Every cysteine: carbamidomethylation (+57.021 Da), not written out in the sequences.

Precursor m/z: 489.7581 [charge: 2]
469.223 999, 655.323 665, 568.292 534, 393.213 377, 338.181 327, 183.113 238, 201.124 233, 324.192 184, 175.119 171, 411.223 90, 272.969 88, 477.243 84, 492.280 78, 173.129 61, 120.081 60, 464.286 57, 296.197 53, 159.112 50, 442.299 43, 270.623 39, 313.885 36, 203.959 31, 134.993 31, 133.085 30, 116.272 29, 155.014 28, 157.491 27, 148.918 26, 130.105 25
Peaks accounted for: {"y1": 175.119, "y2": 338.181, "y3": 469.223, "y4": 568.292, "y5": 655.323, "b3": 324.192, "b4": 411.223, "b4-H2O": 393.213, "b5-H2O": 492.280, "a2": 183.113, "a3": 296.197, "int LS-CO": 173.129, "int LS": 201.124}
Candidate: [-17.0265]-QVLSVMYR (very strong, 99%)
PTMs: cyclisation to pyroglutamate on the N-terminus
Calculated mass: 977.5004 Da
Share of listed intensity explained: 85%
Cleavages seen: 5 of 7
Taxon: Homo sapiens

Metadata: Species sampled: Homo sapiens. Fragmentation was done with HCD.